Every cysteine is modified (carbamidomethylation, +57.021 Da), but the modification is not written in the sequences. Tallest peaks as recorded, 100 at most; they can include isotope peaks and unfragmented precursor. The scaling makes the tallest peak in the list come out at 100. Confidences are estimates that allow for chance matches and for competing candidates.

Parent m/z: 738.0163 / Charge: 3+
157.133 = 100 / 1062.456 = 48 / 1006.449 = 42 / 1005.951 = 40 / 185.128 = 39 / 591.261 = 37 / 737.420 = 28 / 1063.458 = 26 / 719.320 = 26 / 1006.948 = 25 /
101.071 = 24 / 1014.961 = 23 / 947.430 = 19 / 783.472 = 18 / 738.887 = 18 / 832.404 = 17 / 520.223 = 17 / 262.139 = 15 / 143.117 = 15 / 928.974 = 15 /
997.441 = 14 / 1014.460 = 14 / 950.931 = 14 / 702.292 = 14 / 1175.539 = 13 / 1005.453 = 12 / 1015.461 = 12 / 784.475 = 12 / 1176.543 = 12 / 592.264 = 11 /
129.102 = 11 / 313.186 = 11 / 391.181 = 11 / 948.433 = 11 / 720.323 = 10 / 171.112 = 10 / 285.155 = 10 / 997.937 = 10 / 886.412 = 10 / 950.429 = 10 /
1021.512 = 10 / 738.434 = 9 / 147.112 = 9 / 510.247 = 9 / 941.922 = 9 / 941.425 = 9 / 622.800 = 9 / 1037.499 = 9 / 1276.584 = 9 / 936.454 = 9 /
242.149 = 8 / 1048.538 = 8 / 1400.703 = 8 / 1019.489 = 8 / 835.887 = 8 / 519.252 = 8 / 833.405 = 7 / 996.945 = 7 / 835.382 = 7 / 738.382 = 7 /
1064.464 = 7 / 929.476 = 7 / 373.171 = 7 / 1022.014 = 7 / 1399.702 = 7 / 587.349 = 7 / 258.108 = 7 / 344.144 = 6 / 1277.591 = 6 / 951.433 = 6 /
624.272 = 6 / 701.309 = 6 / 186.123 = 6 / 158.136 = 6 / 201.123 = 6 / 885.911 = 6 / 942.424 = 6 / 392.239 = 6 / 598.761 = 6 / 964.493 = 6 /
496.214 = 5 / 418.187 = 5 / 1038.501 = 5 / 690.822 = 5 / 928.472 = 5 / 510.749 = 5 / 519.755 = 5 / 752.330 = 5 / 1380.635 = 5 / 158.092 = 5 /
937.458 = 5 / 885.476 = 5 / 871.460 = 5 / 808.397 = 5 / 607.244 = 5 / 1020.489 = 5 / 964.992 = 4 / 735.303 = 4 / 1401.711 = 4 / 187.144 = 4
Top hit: ALQETHQQTLDDLQAEEDK 99%
Modified residues: none; Molecular formula: C91H146N26O38; Backbone bonds with an ion: 16 of 18; Protein: Myosin-8 (MYH8, P13535); Residues: 1001-1019; Taxon: Homo sapiens; Precursor neutral mass: 2211.027 Da; Residues whose order the peaks leave open: A1-L2, H6-Q7
Matched peaks: 147.112 is y1; 262.139 is y2; 391.181 is y3; 520.223 is y4; 591.261 is y5; 719.320 is y6; 832.404 is y7; 947.430 is y8; 1062.456 is y9; 1175.539 is y10; 1276.584 is y11; 835.382 is y14^2; 885.911 is y15^2; 950.429 is y16^2; 1014.460 is y17^2; 185.128 is b2; 313.186 is b3; 808.397 is b7; 936.454 is b8; 1037.499 is b9; 519.252 is b9^2; 1380.635 is b12; 690.822 is b12^2; 129.102 is y1-H2O; 373.171 is y3-H2O; 701.309 is y6-H2O; 702.292 is y6-NH3; 941.425 is y16-H2O^2; 1005.453 is y17-H2O^2; 1005.951 is y17-NH3^2; 1019.489 is b9-H2O; 510.247 is b9-H2O^2; 157.133 is a2; 242.149 is internal-LQ; 258.108 is internal-QE; 344.144 is internal-LDD; 496.214 is internal-QETH; 101.071 is immonium Q; 158.136 is a2+i; 510.749 is b9-H2O^2+i; 519.755 is b9^2+i; 592.264 is y5+i; 720.323 is y6+i; 833.405 is y7+i; 835.887 is y14^2+i; 886.412 is y15^2+i; 937.458 is b8+i; 941.922 is y16-H2O^2+i; 942.424 is y16-H2O^2+2i; 948.433 is y8+i; 950.931 is y16^2+i; 951.433 is y16^2+2i; 1006.449 is y17-NH3^2+i; 1006.948 is y17-NH3^2+2i; 1014.961 is y17^2+i; 1015.461 is y17^2+2i; 1020.489 is b9-H2O+i; 1038.501 is b9+i; 1063.458 is y9+i; 1064.464 is y9+2i; 1176.543 is y10+i; 1277.591 is y11+i

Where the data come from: The sample material stems from Homo sapiens. Sample conditions: clinical group: histologically normal; time: adult; material: esophagus; extract: SDS-PAGE gel protein fractionation; method: gel fractionation, LTQ Orbitrap Velos; fraction: 23. The protease used was trypsin. Precursors were fragmented using HCD.